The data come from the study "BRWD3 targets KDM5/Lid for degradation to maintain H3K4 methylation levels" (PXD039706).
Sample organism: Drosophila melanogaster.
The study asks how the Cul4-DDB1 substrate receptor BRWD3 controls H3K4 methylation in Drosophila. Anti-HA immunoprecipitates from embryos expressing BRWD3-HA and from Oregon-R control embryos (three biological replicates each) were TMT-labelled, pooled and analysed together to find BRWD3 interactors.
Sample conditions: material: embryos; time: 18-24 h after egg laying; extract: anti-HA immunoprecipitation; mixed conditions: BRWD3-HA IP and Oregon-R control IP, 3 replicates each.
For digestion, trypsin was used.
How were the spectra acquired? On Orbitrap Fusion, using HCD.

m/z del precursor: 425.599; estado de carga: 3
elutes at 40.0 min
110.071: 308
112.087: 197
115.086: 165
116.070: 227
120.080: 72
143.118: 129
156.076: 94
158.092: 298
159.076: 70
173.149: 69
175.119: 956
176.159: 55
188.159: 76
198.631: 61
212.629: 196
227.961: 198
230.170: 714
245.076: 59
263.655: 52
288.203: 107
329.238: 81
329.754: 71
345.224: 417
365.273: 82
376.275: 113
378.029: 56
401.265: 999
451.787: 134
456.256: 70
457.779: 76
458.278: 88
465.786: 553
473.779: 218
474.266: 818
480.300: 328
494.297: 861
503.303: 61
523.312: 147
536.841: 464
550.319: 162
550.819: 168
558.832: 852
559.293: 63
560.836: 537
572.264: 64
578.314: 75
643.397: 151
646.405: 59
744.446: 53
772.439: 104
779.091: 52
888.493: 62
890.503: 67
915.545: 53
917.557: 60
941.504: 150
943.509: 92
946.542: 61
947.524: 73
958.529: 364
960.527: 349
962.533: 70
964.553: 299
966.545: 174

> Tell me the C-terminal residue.
Residue: arginine (R).

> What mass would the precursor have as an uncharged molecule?
1273.775 Da = 3 × (m/z − 1.00728).

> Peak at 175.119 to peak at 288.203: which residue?
Difference 113.084, in line with leucine or isoleucine (L/I) (residue mass 113.084).

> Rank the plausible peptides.
1. (+229.16)-VK(+229.16)DEGLR: 95%

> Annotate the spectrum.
[(175.119, "y1"), (288.203, "y2"), (345.224, "y3"), (474.266, "y4"), (946.542, "y6"), (473.779, "y6^2"), (329.238, "b1"), (401.265, "b3^2"), (465.786, "b4^2"), (494.297, "b5^2"), (158.092, "y1-NH3"), (456.256, "y4-H2O"), (572.264, "y5-NH3"), (112.087, "imm(R-NH3)"), (230.170, "whole tag")]

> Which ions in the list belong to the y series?
y1, y2, y3, y4 and y6.

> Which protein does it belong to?
DnaJ homolog subfamily C member 22 (wus, Q9VX95), residues 361 to 367.

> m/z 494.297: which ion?
m/z 494.297 is due to b5^2, that is, the first 5 residues (VKDEG), charge 2+.